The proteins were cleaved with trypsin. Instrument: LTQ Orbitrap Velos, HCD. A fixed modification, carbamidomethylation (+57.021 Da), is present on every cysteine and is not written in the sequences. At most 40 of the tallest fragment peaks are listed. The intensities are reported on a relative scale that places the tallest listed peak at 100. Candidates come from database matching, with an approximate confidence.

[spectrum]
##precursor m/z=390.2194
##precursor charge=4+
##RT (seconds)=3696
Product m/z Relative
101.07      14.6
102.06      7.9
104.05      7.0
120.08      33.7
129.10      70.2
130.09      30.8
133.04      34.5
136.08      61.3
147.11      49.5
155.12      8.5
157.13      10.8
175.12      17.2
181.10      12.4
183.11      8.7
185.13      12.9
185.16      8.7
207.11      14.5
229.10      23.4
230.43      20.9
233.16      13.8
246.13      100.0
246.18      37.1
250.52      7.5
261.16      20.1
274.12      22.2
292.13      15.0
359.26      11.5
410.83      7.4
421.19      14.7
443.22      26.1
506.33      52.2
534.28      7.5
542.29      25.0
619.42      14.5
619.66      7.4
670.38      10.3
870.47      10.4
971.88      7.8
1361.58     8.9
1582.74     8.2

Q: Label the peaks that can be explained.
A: 175.12 (y1 +R), 443.22 (y3 +HM), 542.29 (y4 +V), 670.38 (y5 +K), 870.47 (y7 +AE), 185.13 (b2 +LA), 157.13 (a2), 101.07 (imm(Q)), 102.06 (imm(E)), 104.05 (imm(M)), 136.08 (imm(Y))

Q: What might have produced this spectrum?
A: LAYQVLAEKVHMR
Confidence: very strong

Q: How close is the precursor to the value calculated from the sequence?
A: A theoretical m/z of 390.2197 puts the error at -0.8 ppm.

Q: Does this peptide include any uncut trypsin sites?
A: Missed sites: 1, after K9.

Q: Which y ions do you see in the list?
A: y1, y3, y4, y5 and y7.